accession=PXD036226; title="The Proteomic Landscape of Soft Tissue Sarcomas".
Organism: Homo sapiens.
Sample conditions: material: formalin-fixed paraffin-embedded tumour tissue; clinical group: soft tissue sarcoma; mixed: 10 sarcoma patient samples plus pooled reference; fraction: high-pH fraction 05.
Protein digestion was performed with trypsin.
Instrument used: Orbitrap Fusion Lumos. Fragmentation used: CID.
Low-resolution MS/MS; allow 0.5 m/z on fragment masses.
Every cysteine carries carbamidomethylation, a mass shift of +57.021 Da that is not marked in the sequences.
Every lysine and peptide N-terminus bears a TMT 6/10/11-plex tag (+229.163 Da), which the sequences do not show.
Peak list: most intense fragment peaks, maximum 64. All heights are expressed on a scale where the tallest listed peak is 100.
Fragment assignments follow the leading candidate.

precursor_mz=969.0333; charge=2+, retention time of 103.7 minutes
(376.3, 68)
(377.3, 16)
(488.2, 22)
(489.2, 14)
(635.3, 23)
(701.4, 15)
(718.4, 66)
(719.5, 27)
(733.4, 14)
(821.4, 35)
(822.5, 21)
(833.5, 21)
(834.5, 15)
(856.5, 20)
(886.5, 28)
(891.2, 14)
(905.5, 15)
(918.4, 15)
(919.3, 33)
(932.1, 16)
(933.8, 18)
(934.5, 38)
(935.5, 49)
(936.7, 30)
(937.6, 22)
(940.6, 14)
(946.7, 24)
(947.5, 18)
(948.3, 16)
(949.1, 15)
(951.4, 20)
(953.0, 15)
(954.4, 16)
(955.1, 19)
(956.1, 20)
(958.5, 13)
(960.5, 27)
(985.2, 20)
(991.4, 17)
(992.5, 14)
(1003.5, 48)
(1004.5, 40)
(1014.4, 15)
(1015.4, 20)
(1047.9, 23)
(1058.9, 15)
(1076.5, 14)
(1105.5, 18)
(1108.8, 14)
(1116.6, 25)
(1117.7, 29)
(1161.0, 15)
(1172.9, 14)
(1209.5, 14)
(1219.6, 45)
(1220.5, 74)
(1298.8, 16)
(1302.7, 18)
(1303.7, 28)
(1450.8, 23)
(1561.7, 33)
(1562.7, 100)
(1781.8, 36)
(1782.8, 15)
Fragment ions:
376.3: y1
718.4: y4
1003.5: y7
1219.6: b8
934.5: b5
821.4: b4
1561.7: b11
719.5: y4 iso1
1116.6: y8
635.3: b3
488.2: b2
822.5: b4 iso1
833.5: y5
1302.7: y9
991.4: b6
377.3: y1 iso1
701.4: y4-17
Candidate peptides:
* EEFWLGLDNLN(+0.98)K: 90%
* EEFWLGLDN(+0.98)LNK: 5%
Chemical formula: C84[13C]8H139N17[15N]2O26 | Bonds covered: 8 of 11 | Taxon: Homo sapiens | Precursor neutral mass: 1936.052 Da